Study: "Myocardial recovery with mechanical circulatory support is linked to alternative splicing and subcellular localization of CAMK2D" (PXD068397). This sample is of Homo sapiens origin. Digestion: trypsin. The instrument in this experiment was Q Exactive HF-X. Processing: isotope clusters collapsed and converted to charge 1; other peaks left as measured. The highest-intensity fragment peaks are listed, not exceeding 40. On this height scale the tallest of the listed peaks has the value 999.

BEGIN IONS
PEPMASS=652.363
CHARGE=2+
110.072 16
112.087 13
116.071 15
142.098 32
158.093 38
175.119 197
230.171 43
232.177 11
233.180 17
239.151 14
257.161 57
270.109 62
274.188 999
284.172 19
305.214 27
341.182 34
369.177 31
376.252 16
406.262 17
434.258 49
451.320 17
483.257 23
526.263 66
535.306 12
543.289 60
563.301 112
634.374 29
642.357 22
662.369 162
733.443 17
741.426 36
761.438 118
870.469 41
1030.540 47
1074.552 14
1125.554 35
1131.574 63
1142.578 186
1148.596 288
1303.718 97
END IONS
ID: (tmtpro)-EEVVPGDVR
ID confidence: 0.99
Also possible: n/a
Modified residues: a TMTpro tag on the N-terminus
Chemical formula: C50[13C]7H95N13[15N]2O19
Calculated mass: 1302.7104 Da
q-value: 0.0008
Source protein: Xin actin-binding repeat-containing protein 1 (XIRP1, Q702N8)
Location: 371-379
Precursor neutral mass: 1302.711 Da
Order not shown by the fragments: P5-D7
Fragment ions:
- 274.188: y(2)
- 175.119: y(1)
- 662.369: b(3)
- 761.438: b(4)
- 563.301: b(2)
- 1303.718: parent
- 526.263: y(5)-NH3
- 270.109: internal PGD
- 543.289: y(5)
- 257.161: y(2)-NH3
- 434.258: b(1)
- 1030.540: b(7)
- 870.469: y(8)
- 158.093: y(1)-NH3
- 741.426: y(7)
- 369.177: internal VPGD
- 634.374: a(3)
- 305.214: tag ion
- 642.357: y(6)
- 733.443: a(4)
- 406.262: a(1)
- 112.087: Imm-R-NH3
- 535.306: a(2)